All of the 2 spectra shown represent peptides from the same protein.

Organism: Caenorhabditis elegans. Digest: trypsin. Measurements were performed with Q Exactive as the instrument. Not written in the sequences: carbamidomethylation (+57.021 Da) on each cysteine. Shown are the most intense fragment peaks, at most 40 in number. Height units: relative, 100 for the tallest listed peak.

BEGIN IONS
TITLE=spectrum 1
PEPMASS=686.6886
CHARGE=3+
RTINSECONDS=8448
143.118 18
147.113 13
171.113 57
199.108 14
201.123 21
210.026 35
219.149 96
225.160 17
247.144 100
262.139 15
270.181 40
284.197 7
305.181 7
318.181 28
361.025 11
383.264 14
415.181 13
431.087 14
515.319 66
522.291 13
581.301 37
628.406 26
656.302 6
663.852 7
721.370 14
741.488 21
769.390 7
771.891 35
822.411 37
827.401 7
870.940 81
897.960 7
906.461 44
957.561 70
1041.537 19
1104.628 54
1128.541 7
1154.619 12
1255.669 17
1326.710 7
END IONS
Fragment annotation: y1+ 147.113, y2+ 262.139, y4+ 522.291, y8+ 1041.537, y9+ 1154.619, y10+ 1255.669, y11+ 1326.710, y11++ 663.852, y12++ 721.370, y13++ 771.891, y14++ 822.411, y15++ 870.940, y16++ 906.461, b2+ 247.144, b3+ 318.181, a2+ 219.149, int(PT-CO) 171.113, int(PT) 199.108, int(PTTD) 415.181
Call: VFAPTTDATITFRDFLDK
Estimated confidence: near certain, 99%

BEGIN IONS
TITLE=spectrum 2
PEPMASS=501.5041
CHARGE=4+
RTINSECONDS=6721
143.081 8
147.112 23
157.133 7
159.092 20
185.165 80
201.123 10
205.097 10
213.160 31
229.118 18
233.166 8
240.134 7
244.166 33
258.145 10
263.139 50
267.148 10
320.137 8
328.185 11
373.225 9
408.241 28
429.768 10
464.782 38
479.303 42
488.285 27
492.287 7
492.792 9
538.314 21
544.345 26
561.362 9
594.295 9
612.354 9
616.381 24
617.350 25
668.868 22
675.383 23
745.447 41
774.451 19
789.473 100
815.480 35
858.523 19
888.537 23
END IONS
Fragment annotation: y1+ 147.112, y2+ 244.166, y4+ 488.285, y5+ 616.381, y7+ 815.480, y7++ 408.241, y8++ 464.782, y9++ 538.314, y11++ 668.868, y3-H2O+ 373.225, immonium W 159.092
Call: DNHNWNFFLAQKPFPK
Estimated confidence: near certain, 99%

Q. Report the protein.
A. Phosphoethanolamine N-methyltransferase 2 (pmt-2, Q22993).

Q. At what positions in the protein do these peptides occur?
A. VFAPTTDATITFRDFLDK (167-184), DNHNWNFFLAQKPFPK (422-437).

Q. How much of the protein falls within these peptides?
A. covered=34; length=437 residues; coverage=8%